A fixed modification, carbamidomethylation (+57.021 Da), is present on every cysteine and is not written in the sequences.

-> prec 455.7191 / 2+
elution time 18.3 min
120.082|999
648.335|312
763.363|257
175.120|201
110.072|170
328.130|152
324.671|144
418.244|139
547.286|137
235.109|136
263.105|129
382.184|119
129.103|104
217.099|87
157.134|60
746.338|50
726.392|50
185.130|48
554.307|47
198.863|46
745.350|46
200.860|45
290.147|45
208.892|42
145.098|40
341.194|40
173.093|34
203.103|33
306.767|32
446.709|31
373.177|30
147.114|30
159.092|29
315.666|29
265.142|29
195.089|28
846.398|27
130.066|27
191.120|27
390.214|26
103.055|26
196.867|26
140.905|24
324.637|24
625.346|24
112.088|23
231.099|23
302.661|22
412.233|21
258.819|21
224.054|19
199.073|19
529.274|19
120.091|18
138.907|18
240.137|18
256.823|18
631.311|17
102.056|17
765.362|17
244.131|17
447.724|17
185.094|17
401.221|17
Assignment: FDTEKDR 99%
Mods: none
Error: +4.9 ppm
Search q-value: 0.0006
Precursor neutral mass: 909.424 Da
Order not fixed by the main ion series: none
Marked peaks:
mz,ion
120.082,immonium F
648.335,y(5)
763.363,y(6)
175.120,y(1)
324.671,y(5)²⁺
418.244,y(3)
547.286,y(4)
235.109,a(2)
263.105,b(2)
382.184,y(6)²⁺
746.338,y(6)-NH3
745.350,y(6)-H2O
290.147,y(2)
203.103,internal TE-CO
446.709,parent-H2O²⁺
373.177,y(6)-H2O²⁺
315.666,y(5)-H2O²⁺
265.142,y(4)-H2O²⁺
112.088,immonium R-NH3
231.099,internal TE
529.274,y(4)-H2O
631.311,y(5)-NH3
102.056,immonium E
244.131,internal KD
401.221,y(3)-NH3

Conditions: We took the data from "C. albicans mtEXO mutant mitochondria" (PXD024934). The origin of the sample is Candida albicans. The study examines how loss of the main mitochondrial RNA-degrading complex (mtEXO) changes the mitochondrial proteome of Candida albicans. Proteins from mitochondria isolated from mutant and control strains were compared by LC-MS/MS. Sample conditions: material: isolated mitochondria; extract: FASP trypsin digest. Cleavage enzyme: trypsin. The fragmentation method was HCD, and the measurements were made on LTQ Orbitrap Elite.